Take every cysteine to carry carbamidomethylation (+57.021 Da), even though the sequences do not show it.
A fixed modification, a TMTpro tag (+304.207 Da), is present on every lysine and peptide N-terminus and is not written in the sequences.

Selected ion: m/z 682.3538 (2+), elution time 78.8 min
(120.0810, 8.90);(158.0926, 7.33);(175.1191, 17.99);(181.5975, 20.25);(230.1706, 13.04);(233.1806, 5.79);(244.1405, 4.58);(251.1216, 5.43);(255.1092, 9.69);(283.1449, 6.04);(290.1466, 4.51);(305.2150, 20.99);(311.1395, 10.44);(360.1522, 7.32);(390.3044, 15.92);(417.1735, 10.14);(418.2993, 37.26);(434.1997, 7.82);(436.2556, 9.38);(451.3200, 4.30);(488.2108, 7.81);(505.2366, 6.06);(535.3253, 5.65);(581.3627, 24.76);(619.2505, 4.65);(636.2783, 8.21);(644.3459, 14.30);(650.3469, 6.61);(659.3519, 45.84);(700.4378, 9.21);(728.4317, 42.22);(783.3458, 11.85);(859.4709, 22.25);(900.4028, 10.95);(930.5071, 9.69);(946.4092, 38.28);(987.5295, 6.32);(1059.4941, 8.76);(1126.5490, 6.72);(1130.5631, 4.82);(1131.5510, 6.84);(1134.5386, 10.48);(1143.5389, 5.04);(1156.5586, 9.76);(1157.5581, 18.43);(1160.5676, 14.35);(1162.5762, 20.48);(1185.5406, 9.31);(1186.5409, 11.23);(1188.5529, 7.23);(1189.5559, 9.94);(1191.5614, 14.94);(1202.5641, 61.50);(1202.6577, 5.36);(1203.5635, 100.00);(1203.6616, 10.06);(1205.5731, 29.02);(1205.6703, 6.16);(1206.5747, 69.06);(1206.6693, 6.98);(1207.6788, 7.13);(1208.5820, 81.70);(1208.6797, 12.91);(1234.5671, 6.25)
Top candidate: IYFMAGSS(fo)R
Assignment confidence: fair
Also possible: IYFMAGS(fo)SR (speculative)
Protein: Endoplasmin (Hsp90b1, P08113)
Fragment ions for the first candidate: 120.0810 = immonium F, 158.0926 = y1-NH3, 175.1191 = y1, 290.1466 = y2, 305.2150 = intact tag, 360.1522 = y3-NH3, 390.3044 = a1, 417.1735 = y4-NH3, 418.2993 = b1, 434.1997 = y4, 488.2108 = y5-NH3, 505.2366 = y5, 581.3627 = b2, 619.2505 = y6-NH3, 636.2783 = y6, 700.4378 = a3, 728.4317 = b3, 783.3458 = y7, 859.4709 = b4, 930.5071 = b5, 946.4092 = y8, 987.5295 = b6

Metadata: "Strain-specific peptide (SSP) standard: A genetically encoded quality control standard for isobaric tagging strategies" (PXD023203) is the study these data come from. Organism: Mus musculus. The sample: material: liver; mixed channels: liver from 8 mouse strains (129S1/SvImJ, A/J, C57BL/6J, CAST/EiJ, NOD/ShiLtJ, NZO/HlLtJ, PWK/PhJ, WSB/EiJ). Cleaved with trypsin. Measured on Orbitrap Eclipse (HCD).